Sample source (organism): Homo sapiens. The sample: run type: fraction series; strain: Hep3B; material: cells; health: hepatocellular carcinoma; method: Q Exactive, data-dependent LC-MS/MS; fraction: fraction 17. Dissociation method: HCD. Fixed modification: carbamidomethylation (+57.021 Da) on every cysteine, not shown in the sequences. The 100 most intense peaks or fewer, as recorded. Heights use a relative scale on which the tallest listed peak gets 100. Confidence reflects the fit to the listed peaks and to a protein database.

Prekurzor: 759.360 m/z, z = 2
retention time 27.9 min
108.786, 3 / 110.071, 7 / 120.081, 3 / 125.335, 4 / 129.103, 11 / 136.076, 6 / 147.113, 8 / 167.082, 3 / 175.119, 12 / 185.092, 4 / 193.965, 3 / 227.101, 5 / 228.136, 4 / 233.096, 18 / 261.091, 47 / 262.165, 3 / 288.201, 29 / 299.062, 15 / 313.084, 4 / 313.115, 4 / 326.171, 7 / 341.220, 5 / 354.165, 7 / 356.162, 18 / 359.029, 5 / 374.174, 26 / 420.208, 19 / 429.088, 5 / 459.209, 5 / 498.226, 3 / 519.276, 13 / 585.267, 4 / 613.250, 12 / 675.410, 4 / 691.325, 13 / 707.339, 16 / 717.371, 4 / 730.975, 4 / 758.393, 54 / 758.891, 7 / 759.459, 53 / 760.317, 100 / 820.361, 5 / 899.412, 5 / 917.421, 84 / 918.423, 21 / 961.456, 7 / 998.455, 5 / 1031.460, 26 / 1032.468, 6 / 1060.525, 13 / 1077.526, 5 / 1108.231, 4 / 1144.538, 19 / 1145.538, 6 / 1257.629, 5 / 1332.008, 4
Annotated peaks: 147.113 y1 | 420.208 y4 | 519.276 y5 | 691.325 y7 | 820.361 y8 | 917.421 y9 | 459.209 y9 2+ | 1031.460 y10 | 1144.538 y11 | 1257.629 y12 | 261.091 b2 | 374.174 b3 | 129.103 y1-H2O | 899.412 y9-H2O | 356.162 b3-H2O | 233.096 a2 | 227.101 int PE | 228.136 int LN | 341.220 int ILN | 918.423 y9 13C | 1032.468 y10 13C | 1145.538 y11 13C
Peptide matches:
  EMILNPEGDVN(deam)SAK (firm, 99%)
Molecular formula: C63H104N16O25S
Monoisotopic mass: 1516.7079 Da
Share of listed intensity explained: 46%
Protein: RNA-binding protein 12 (RBM12, Q9NTZ6)
Location: 530-543
Organism: Homo sapiens